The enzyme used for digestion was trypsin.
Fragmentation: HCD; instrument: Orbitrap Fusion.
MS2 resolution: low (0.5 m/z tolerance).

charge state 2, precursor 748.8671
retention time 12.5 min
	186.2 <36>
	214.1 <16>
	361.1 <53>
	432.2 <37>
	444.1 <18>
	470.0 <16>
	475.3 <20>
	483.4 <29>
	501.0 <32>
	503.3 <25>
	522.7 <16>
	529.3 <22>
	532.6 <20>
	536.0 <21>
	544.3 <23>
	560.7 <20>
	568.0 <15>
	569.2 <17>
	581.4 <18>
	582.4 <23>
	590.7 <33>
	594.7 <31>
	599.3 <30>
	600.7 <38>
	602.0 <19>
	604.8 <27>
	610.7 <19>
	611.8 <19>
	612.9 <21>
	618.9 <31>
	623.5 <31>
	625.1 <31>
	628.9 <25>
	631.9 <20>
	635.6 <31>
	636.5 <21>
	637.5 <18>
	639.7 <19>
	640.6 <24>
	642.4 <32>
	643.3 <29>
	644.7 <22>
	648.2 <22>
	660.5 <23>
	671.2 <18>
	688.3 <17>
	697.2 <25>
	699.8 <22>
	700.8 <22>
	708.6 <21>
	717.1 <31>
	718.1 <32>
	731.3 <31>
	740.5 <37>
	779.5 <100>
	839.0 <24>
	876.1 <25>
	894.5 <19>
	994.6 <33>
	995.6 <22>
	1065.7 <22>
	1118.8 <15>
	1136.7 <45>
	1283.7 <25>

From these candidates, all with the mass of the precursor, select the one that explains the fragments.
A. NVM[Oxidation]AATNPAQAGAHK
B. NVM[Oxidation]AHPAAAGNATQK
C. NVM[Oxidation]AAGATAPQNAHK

Answer: A (NVM[Oxidation]AATNPAQAGAHK). Matched fragment ions of the b and y series: 14 for A, 9 for B and 11 for C.

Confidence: secure, 99%
Explained peaks: a2+ 186.2, b2+ 214.1, b3+ 361.1, b4+ 432.2, a5+ 475.3, y5+ 483.4, b5+ 503.3, y12++ 569.2, y13++ 642.4, y8+ 779.5, y10+ 994.6, y10+ iso1 995.6, y11+ 1065.7, y12+ 1136.7, y13+ 1283.7